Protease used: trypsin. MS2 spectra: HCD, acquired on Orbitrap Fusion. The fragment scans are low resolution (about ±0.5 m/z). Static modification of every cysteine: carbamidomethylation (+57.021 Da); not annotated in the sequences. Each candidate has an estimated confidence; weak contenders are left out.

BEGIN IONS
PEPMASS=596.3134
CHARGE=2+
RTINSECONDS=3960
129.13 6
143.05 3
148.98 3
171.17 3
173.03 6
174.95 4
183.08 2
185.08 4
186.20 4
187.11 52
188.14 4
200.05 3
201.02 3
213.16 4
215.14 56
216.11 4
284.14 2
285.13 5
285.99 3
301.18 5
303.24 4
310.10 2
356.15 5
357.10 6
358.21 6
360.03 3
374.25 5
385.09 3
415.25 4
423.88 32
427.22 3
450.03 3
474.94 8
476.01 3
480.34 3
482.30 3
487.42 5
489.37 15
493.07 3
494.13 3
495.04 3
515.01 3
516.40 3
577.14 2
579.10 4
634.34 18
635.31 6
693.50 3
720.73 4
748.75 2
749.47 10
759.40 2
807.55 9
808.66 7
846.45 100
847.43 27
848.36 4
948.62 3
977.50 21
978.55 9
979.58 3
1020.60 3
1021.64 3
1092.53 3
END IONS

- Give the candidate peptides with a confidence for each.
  {"TLMPDFLAQR": "secure, 99%"}

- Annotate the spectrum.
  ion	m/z
a2	187.11
b2	215.14
y2-H2O	285.13
y2	303.24
y3	374.25
a4	415.25
y7++	423.88
y4	487.42
y8++	489.37
y5	634.34
y5 isotope	635.31
y6	749.47
y7	846.45
y7 isotope	847.43
y8	977.50
y8 isotope	978.55

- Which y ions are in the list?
  y2, y3, y4, y5, y6, y7 and y8.

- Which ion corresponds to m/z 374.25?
  m/z 374.25 is identified as y3, representing the last 3 residues (AQR), charge 1+.